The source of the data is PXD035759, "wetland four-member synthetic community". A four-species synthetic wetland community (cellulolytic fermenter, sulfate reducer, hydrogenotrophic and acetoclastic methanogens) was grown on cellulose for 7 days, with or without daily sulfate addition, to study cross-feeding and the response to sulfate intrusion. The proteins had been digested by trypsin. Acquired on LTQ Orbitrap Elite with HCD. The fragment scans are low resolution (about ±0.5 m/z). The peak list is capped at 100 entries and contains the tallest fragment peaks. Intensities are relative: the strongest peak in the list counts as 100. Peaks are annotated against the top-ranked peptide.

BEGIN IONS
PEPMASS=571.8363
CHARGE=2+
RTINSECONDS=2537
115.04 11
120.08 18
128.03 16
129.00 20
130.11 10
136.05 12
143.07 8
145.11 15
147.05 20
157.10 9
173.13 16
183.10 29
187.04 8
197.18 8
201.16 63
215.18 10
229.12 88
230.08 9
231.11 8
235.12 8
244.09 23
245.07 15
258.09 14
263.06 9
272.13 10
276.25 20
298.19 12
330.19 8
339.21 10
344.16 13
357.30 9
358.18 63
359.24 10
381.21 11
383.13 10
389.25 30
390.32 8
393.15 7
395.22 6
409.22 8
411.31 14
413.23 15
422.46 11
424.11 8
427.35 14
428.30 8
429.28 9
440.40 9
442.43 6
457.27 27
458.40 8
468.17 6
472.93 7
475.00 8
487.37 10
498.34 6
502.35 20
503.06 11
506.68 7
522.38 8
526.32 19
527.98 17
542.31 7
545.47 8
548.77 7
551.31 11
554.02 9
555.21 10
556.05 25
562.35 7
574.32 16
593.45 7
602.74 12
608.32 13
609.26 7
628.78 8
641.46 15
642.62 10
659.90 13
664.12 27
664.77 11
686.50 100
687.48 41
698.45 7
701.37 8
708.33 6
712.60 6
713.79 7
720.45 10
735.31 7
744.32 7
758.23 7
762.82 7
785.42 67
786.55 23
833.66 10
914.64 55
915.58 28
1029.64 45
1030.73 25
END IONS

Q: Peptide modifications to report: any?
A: No modifications to list.

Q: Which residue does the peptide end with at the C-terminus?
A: The residue is lysine (K).

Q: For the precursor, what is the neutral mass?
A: 1141.658 Da; that is (m/z − 1.00728) times 2.

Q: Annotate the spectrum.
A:
m/z 147.05: y1
m/z 201.16: a2
m/z 229.12: b2
m/z 276.25: y2
m/z 330.19: a3
m/z 358.18: b3
m/z 359.24: b3 iso1
m/z 389.25: y3
m/z 390.32: y3 iso1
m/z 429.28: a4
m/z 457.27: b4
m/z 458.40: b4 iso1
m/z 502.35: y4
m/z 542.31: a5
m/z 641.46: b6
m/z 686.50: y6
m/z 687.48: y6 iso1
m/z 785.42: y7
m/z 786.55: y7 iso1
m/z 914.64: y8
m/z 915.58: y8 iso1
m/z 1029.64: y9
m/z 1030.73: y9 iso1

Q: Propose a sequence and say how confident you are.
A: {"LDEVIAIIEK": "99%"}

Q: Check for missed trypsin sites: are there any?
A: No site was missed.

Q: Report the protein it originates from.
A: Nitrogen regulatory protein P-II (Ccel_0157, B8I4J1, Ruminiclostridium cellulolyticum), residues 53 to 62.